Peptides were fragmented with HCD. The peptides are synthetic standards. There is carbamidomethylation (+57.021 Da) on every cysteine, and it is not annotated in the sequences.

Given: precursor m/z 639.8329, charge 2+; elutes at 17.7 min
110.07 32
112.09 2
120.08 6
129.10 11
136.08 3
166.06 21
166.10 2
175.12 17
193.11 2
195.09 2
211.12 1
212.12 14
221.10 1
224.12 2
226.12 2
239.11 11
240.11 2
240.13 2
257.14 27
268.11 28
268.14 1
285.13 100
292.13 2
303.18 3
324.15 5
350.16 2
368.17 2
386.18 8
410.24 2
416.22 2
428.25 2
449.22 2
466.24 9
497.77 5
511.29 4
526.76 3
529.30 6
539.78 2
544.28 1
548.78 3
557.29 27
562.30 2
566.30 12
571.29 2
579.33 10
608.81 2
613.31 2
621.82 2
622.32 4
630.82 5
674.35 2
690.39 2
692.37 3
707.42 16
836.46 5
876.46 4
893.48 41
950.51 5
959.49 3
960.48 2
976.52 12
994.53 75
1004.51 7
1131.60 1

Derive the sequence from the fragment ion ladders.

Precursor m/z 639.8329 at 2+ works out to 1277.651 Da neutral mass.

From the C-terminus, the y series, with water plus one proton (19.018) as its origin:
y1 175.12: +156.10 = R
y2 303.18: +128.06 = Q
y3 466.24: +163.06 = Y
y4 579.33: +113.09 = L/I
y5 707.42: +128.09 = K
y6 836.46: +129.04 = E
y7 893.48: +57.02 = G
y8 994.53: +101.05 = T
y9 1131.60: +137.07 = H
From the final y ion to the whole peptide (MH+): 147.06 = F

b ladder as read from the N-terminus, with a proton (1.007) as the base:
b2 285.13: +284.12 = maybe F + H; order not shown
b3 386.18: +101.05 = T

Sequence matched: FHTGEKLYQR (theoretical mass 1277.652 Da). The mass differences alone cannot distinguish L from I.

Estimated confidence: 0.99
Marked peaks: [(175.12, "y1+"), (303.18, "y2+"), (466.24, "y3+"), (579.33, "y4+"), (707.42, "y5+"), (836.46, "y6+"), (893.48, "y7+"), (994.53, "y8+"), (497.77, "y8++"), (1131.60, "y9+"), (566.30, "y9++"), (285.13, "b2+"), (386.18, "b3+"), (449.22, "y3-NH3+"), (562.30, "y4-NH3+"), (690.39, "y5-NH3+"), (876.46, "y7-NH3+"), (976.52, "y8-H2O+"), (557.29, "y9-H2O++"), (368.17, "b3-H2O+"), (257.14, "a2+"), (630.82, "prec-H2O++"), (211.12, "internal HT-CO"), (221.10, "internal HT-H2O"), (239.11, "internal HT"), (292.13, "internal YQ"), (416.22, "internal TGEK"), (428.25, "internal GEKL"), (110.07, "Imm-H"), (112.09, "Imm-R-NH3"), (120.08, "Imm-F"), (136.08, "Imm-Y")]